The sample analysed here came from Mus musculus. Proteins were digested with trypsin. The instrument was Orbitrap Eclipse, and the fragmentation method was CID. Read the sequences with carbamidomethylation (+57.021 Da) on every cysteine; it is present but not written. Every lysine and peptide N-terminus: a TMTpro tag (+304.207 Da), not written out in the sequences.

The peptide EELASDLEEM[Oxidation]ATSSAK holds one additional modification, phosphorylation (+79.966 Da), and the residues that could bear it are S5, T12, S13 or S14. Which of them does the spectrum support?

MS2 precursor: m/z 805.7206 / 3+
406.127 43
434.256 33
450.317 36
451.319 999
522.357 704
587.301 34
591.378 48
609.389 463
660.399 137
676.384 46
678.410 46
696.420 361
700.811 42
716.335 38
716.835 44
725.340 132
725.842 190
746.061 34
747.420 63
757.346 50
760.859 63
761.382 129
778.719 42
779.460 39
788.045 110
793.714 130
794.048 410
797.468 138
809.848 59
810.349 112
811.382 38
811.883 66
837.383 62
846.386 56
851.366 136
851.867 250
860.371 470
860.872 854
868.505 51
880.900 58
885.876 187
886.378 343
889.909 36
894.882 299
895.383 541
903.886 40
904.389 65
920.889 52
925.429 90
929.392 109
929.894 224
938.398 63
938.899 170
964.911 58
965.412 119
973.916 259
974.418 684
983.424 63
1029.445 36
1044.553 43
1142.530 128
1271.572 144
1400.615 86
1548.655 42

The site that agrees with y(5) at 797.468, b(7) at 1142.530 and b(8) at 1271.572 is S5 and not T12. S5, not S13, is consistent with y(4) at 696.420, y(5) at 797.468 and b(8) at 1271.572. For y(3) at 609.389, y(4) at 696.420 and b(8) at 1271.572, S5 gives a match and placement on S14 gives none. With the modification at S5, the peptide reads EELAS[Phospho]DLEEM[Oxidation]ATSSAK.

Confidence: 0.99
Annotation:
- int(EEM[Oxidation]), 406.127
- b(1), 434.256
- y(1), 451.319
- y(2), 522.357
- y(3)-H2O, 591.378
- y(3), 609.389
- b(3), 676.384
- y(4)-H2O, 678.410
- y(4), 696.420
- b(4), 747.420
- y(5)-H2O, 779.460
- y(5), 797.468
- y(6), 868.505
- b(6), 1029.445
- b(7)-H3PO4, 1044.553
- b(7), 1142.530
- b(8), 1271.572
- b(9), 1400.615